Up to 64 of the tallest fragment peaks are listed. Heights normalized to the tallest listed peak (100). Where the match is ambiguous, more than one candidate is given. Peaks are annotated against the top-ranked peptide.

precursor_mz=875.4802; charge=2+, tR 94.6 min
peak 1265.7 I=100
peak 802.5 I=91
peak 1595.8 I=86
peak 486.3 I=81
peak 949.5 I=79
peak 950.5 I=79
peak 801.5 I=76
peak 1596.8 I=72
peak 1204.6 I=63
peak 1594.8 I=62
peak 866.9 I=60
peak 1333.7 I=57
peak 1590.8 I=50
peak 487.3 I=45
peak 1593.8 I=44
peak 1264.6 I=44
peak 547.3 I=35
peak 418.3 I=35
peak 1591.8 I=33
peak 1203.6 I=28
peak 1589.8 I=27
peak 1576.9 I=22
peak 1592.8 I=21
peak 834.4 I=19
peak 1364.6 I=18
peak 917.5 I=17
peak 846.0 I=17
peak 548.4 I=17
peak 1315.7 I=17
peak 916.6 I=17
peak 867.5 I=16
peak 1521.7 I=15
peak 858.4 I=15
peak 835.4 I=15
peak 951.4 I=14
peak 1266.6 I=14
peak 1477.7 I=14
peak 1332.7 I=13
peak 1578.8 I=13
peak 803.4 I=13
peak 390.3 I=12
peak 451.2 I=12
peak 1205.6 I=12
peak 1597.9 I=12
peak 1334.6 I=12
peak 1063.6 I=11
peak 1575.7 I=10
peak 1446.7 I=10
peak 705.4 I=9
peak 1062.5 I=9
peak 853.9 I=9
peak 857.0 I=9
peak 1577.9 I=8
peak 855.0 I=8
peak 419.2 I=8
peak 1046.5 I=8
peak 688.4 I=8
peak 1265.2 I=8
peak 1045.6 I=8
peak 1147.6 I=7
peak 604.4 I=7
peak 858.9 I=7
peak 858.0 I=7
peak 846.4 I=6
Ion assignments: 486.3 [y4+] | 688.4 [y6+ +SD] | 801.5 [y7+ +L] | 916.6 [y8+ +D] | 1045.6 [y9+ +E] | 1203.6 [y11+ +GT] | 1332.7 [y12+ +E] | 418.3 [b1+ +(+304.21)-L] | 547.3 [b2+ +E] | 604.4 [b3+ +G] | 705.4 [b4+ +T] | 834.4 [b5+ +E] | 949.5 [b6+ +D] | 1062.5 [b7+ +L] | 1264.6 [b9+ +SD] | 1575.7 [b12+ +VLV] | 1315.7 [y12-NH3+] | 390.3 [a1+] | 866.9 [precursor-H2O++] | 419.2 [b1+ isotope] | 548.4 [b2+ isotope]
Match: (+304.21)-LEGTEDLSDVLVR
Assignment confidence: confident
Could also be: none close
Modifications: a TMTpro tag on the N-terminus; Elemental formula: C69[13C]7H129N17[15N]2O27; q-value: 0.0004; Taxon: Homo sapiens; Precursor neutral mass: 1748.946 Da

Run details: Taxon: Homo sapiens. Recorded for this sample: strain: Ramos; material: cells; extract: streptavidin enrichment of probe-labelled proteins (protein-directed ABPP); method: TMT multiplex, MS3, Orbitrap; multiplexed conditions: DMSO or competitors FWG-1A, FWG-1B, FWG-2A, FWG-2B (50 µM, 3 h) followed by alkyne probes FWG-3A, FWG-3B, FWG-4A, FWG-4B (10 µM, 1 h); fraction: 05. Protein digestion was performed with trypsin. Fragmented using CID. Fragment masses are of low resolution, good to about 0.5 m/z.